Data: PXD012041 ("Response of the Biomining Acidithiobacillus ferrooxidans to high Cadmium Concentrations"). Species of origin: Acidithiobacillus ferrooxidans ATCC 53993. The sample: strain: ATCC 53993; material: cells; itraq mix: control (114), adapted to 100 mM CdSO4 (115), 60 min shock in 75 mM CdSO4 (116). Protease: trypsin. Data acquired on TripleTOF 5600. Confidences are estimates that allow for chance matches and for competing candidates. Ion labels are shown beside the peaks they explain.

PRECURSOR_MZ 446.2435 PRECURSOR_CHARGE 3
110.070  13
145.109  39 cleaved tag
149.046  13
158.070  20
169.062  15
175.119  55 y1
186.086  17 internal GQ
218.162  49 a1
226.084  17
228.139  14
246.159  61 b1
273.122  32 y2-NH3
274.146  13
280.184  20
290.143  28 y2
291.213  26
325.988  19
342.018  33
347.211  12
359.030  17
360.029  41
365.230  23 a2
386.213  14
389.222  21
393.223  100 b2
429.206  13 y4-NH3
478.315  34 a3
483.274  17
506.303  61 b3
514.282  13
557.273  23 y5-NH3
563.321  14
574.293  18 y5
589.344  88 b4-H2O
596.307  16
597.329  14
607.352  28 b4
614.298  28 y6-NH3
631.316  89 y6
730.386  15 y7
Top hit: [+144.1021]-TFLTVGQGVDR
P(correct): 99%
Molecular formula: C56[13C]3H97N16[15N]O18
Calculated monoisotopic mass: 1335.7268 Da
Error: -13.6 ppm
Matched intensity: 68%
Protein: ADP-L-glycero-D-manno-heptose-6-epimerase (rfaD, A0A2W1KE46)
Measured neutral mass: 1335.709 Da